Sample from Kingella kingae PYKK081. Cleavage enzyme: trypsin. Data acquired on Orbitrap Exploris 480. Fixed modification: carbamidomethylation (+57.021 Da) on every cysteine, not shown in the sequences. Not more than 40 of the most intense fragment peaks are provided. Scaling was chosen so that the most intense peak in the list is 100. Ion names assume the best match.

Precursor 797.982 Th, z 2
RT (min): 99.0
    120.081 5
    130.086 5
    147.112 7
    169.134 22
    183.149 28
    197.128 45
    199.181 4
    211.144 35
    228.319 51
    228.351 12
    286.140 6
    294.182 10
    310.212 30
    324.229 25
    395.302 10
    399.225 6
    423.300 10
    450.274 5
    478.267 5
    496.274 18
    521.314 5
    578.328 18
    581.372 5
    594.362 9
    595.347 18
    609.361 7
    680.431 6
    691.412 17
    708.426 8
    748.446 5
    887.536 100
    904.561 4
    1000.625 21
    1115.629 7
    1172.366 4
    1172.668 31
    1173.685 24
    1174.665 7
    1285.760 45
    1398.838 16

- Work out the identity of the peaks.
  [(887.54, "y8+"), (197.13, "b2+"), (1285.76, "y12+"), (211.14, "internal PL"), (1172.67, "y11+"), (310.21, "b3+"), (183.15, "internal PL-CO"), (324.23, "internal PLL"), (169.13, "a2+"), (1000.63, "y9+"), (496.27, "internal PLLGD"), (578.33, "y5+"), (595.35, "b6+"), (691.41, "y6+"), (1398.84, "y13+"), (395.30, "a4+"), (423.30, "b4+"), (294.18, "y2+"), (594.36, "internal PVLGNL"), (708.43, "b7+"), (609.36, "internal PLLGDI"), (147.11, "y1+"), (1115.63, "y10+"), (399.23, "internal LLGD"), (286.14, "internal LGD"), (680.43, "a7+"), (120.08, "immonium F"), (521.31, "y4+"), (748.45, "y14++"), (130.09, "y1-NH3+"), (904.56, "b9+")]

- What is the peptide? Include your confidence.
  VPLLGDIPVLGNLFK, high, 99%

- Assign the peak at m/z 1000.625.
  m/z 1000.625 is assigned as y9+, that is, the last 9 residues (IPVLGNLFK), charge 1+.